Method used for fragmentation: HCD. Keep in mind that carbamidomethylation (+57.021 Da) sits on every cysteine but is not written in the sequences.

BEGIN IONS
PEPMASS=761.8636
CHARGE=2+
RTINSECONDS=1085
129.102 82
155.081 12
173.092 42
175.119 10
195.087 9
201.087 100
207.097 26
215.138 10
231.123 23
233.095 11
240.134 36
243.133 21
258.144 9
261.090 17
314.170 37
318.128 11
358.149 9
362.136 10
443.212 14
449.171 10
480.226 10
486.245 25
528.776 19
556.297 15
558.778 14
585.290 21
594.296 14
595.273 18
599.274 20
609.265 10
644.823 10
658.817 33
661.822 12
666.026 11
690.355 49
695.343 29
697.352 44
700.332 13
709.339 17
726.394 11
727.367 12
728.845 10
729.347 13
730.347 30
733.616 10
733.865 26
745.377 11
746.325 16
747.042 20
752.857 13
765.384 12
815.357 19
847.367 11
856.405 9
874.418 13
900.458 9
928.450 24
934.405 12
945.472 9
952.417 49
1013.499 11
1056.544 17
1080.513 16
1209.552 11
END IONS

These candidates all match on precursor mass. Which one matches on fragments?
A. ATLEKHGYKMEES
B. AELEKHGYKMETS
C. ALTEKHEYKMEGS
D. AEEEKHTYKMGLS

Option B, AELEKHGYKMETS. For the b and y ions, the match counts are 4 for A, 17 for B, 1 for C and 4 for D.

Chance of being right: 99%
Explained peaks:
- y2 +TS, 207.097
- y5 +KME, 595.273
- y7 +GY, 815.357
- y8 +H, 952.417
- y9 +K, 1080.513
- y10 +E, 1209.552
- y11++ +L, 661.822
- b2 +AE, 201.087
- b3 +L, 314.170
- b4 +E, 443.212
- b7 +KHG, 765.384
- b8 +Y, 928.450
- b9 +K, 1056.544
- b9++, 528.776
- b10++ +M, 594.296
- b11++ +E, 658.817
- b12++ +T, 709.339
- y3-H2O, 318.128
- y4-H2O, 449.171
- y8-H2O, 934.405
- b6-H2O, 690.355
- b10-H2O++, 585.290
- b12-H2O++, 700.332
- a2, 173.092
- a8, 900.458
- precursor-H2O++, 752.857
- internal HG, 195.087
- internal EL-CO, 215.138
- internal ME-CO, 233.095
- internal EK-H2O, 240.134
- internal EL, 243.133
- internal EK, 258.144
- internal ME, 261.090
- internal HGY, 358.149
- internal MET, 362.136
- internal GYKM, 480.226
- internal KHGY, 486.245